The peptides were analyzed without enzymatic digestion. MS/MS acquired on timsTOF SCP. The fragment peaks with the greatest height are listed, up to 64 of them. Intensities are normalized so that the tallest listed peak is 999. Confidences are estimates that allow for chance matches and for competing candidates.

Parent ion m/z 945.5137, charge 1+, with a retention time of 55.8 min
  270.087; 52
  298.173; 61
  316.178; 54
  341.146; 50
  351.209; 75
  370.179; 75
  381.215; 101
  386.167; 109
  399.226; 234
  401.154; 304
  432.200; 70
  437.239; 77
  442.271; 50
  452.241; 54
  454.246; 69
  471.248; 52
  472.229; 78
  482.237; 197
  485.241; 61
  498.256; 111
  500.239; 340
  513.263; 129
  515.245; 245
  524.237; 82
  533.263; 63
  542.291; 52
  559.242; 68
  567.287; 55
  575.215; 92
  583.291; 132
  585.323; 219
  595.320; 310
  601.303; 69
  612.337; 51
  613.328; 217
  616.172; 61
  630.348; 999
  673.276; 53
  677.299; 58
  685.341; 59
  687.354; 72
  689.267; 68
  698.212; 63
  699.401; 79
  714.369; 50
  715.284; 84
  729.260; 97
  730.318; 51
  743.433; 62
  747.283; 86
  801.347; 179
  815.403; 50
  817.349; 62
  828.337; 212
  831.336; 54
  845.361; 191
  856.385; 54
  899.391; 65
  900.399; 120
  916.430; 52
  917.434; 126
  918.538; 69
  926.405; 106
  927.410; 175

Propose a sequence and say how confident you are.
AMLPSITNV
Reliability: 0.99

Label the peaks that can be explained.
m/z 298.17: int LPS
m/z 316.18: b(3)
m/z 399.23: int PSIT
m/z 482.24: b(5)-H2O
m/z 500.24: b(5)
m/z 513.26: int PSITN
m/z 595.32: b(6)-H2O
m/z 612.34: y(6)-H2O
m/z 613.33: b(6)
m/z 630.35: y(6)
m/z 714.37: b(7)
m/z 743.43: y(7)

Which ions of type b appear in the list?
b3, b5, b6 and b7.

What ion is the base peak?
m/z 630.348 is labelled y(6), which refers to the last 6 residues (PSITNV), charge 1+.

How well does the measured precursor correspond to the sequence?
The m/z should be 945.5074 in theory, so the error is +6.7 ppm.

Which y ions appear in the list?
y6 and y7.